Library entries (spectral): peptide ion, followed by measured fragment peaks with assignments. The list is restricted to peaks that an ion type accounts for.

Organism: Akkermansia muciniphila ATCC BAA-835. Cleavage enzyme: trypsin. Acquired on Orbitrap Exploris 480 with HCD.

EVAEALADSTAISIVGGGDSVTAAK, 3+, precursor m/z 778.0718
102.0552  0.04 "a1"
129.1022  0.19 "y1-H2O"
147.1128  0.05 "y1"
201.0871  0.10 "int(AE)"
201.1232  0.19 "a2"
218.1494  0.05 "y2"
229.1187  0.09 "b2"
272.1250  0.07 "int(AEA)"
282.1454  0.05 "b3-H2O"
289.1872  0.05 "y3"
300.1559  0.05 "b3"
390.2350  0.13 "y4"
411.1874  0.08 "b4-H2O"
429.1996  0.06 "b4"
482.2231  0.12 "b5-H2O"
500.2334  0.09 "b5"
576.3362  0.08 "y6"
595.3087  0.07 "b6-H2O"
613.3164  0.12 "b6"
684.3536  0.07 "b7"
691.3629  0.05 "y7"
748.3854  0.12 "y8"
799.3795  0.08 "b8"
805.4044  0.29 "y9"
862.4269  1.00 "y10"
943.4785  0.05 "y11-H2O"
961.4954  0.53 "y11"
969.4545  0.10 "b10-H2O"
987.4716  0.04 "b10"
1040.4944  0.14 "b11-H2O"
1058.5048  0.07 "b11"
1074.5699  0.07 "y12"
1161.6107  0.12 "y13"
1240.6077  0.09 "b13-H2O"
Reliability: 0.99

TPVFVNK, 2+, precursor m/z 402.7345
120.0805  0.04 "immonium F"
129.1021  0.30 "y1-H2O"
130.0860  0.07 "y1-NH3"
147.1126  0.13 "y1"
169.1333  0.30 "int(PV-CO)"
171.1126  0.27 "a2"
181.0969  0.03 "b2-H2O"
197.1283  0.18 "int(PV)"
199.1075  0.17 "b2"
219.1493  0.07 "int(VF-CO)"
243.1455  0.03 "y2-H2O"
244.1287  0.07 "y2-NH3"
247.1437  0.12 "int(VF)"
261.1555  0.29 "y2"
280.1667  0.04 "b3-H2O"
298.1765  0.07 "b3"
343.1971  0.03 "y3-NH3"
344.1968  0.13 "int(PVF)"
346.2119  0.02 "int(VFV)"
352.2100  1.00 "y6²⁺"
360.2236  0.19 "y3"
393.7288  0.05 "parent-H2O²⁺"
443.2654  0.06 "int(PVFV)"
445.2448  0.04 "b4"
490.2650  0.02 "y4-NH3"
507.2921  0.74 "y4"
557.3067  0.02 "int(PVFVN)"
606.3602  0.58 "y5"
703.4138  0.26 "y6"
Reliability: 0.99

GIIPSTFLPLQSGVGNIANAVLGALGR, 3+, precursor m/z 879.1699
143.1176  0.13 "a2"
171.1126  0.18 "b2"
175.1186  0.04 "y1"
232.1400  0.14 "y2"
268.1294  0.09 "int(PST-H2O)"
284.1964  0.16 "b3"
285.1549  0.04 "int(GNI)"
286.1371  0.05 "int(PST)"
339.2042  0.13 "int(PLQ)"
345.2246  0.12 "y3"
416.2608  0.09 "y4"
433.2075  0.18 "int(PSTF)"
473.2824  0.58 "y5"
546.2911  0.45 "int(PSTFL)"
582.3243  0.07 "int(PLQSGV)"
586.3671  0.57 "y6"
643.3418  0.05 "int(PSTFLP)"
685.4356  0.38 "y7"
688.4022  0.04 "a7"
698.3842  0.06 "b7-H2O"
716.3979  0.20 "b7"
756.4677  0.26 "y8"
811.4698  0.04 "b8-H2O"
829.4808  0.21 "b8"
870.5147  0.55 "y9"
895.4973  0.09 "y19-NH3²⁺"
904.0135  0.22 "y19²⁺"
924.5313  0.06 "y10-NH3"
941.5514  1.00 "y10"
951.5413  0.05 "y20-H2O²⁺"
1054.6333  0.14 "y11"
1167.6670  0.04 "b11"
1168.6711  0.15 "y12"
1176.6525  0.11 "y24²⁺"
1208.6699  0.04 "y13-NH3"
1225.7009  0.31 "y13"
1324.7632  0.04 "y14"
1381.7919  0.08 "y15"
1468.8213  0.11 "y16"
1807.0198  0.09 "y19"
Reliability: 0.99

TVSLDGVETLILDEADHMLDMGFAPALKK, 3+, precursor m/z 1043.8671
129.1022  0.12 "y1-H2O"
169.0972  0.03 "int(AP)"
173.1284  1.00 "a2"
201.1233  0.45 "b2"
240.1336  0.03 "int(APA)"
270.1447  0.16 "b3-H2O"
275.2076  0.06 "y2"
282.1817  0.04 "int(PAL)"
288.1554  0.20 "b3"
316.1500  0.10 "int(SLD)"
373.1725  0.06 "int(SLDG)"
383.2292  0.07 "b4-H2O"
388.2907  0.04 "y3"
410.2762  0.06 "int(PALK)"
516.2642  0.05 "b5"
555.2762  0.08 "b6-H2O"
556.3807  0.24 "y5"
573.2904  0.03 "b6"
627.4201  0.08 "y6"
654.3480  0.05 "b7-H2O"
831.5102  0.06 "y8"
887.4443  0.05 "y16²⁺"
944.9564  0.09 "y17²⁺"
962.5532  0.16 "y9"
1001.4915  0.14 "y18²⁺"
1058.0415  0.15 "y19²⁺"
1077.5764  0.07 "y10"
1114.5823  0.12 "y20²⁺"
1156.5962  0.04 "y21-NH3²⁺"
1165.1067  0.17 "y21²⁺"
1190.6583  0.06 "y11"
1220.6147  0.07 "y22-H2O²⁺"
1229.6217  0.35 "y22²⁺"
1279.1575  0.06 "y23²⁺"
1298.6558  0.03 "y24-H2O²⁺"
1307.6718  0.22 "y24²⁺"
1321.7014  0.07 "y12"
1356.1779  0.04 "y25-H2O²⁺"
1365.1844  0.26 "y25²⁺"
1421.7280  0.06 "y26²⁺"
1456.2351  0.04 "y27-H2O²⁺"
1458.7616  0.06 "y13"
1465.2415  0.28 "y27²⁺"
1573.7689  0.03 "y14"
Reliability: 0.99

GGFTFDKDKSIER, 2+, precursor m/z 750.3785
120.0808  0.68 "immonium F"
175.1190  0.56 "y1"
221.1289  0.13 "int(FT-CO)"
244.1305  0.07 "int(DK)"
249.1248  0.12 "int(FT)"
262.1185  0.30 "b3"
304.1613  0.10 "y2"
335.1696  0.09 "a4"
345.1562  0.27 "b4-H2O"
363.1659  0.37 "b4"
417.2455  0.09 "y3"
438.2503  0.12 "y7²⁺"
482.2403  0.08 "a5"
492.2227  0.20 "b5-H2O"
495.7634  0.13 "y8²⁺"
504.2781  0.29 "y4"
510.2365  0.09 "b5"
569.2988  0.50 "y9²⁺"
607.2529  0.08 "b6-H2O"
610.8185  0.09 "y10-H2O²⁺"
619.8229  0.96 "y10²⁺"
625.2584  0.11 "b6"
632.3724  0.80 "y5"
684.3530  0.07 "y11-H2O²⁺"
693.3563  0.40 "y11²⁺"
721.8658  0.19 "y12²⁺"
741.3734  0.88 "parent-H2O²⁺"
741.8704  1.00 "parent-NH3²⁺"
747.4001  0.59 "y6"
868.3785  0.36 "b8"
875.4935  0.78 "y7"
973.5025  0.07 "y8-NH3"
990.5235  0.95 "y8"
996.4787  0.10 "b9"
1137.5909  0.77 "y9"
1238.6400  0.35 "y10"
1325.6434  0.21 "b12"
Reliability: 0.99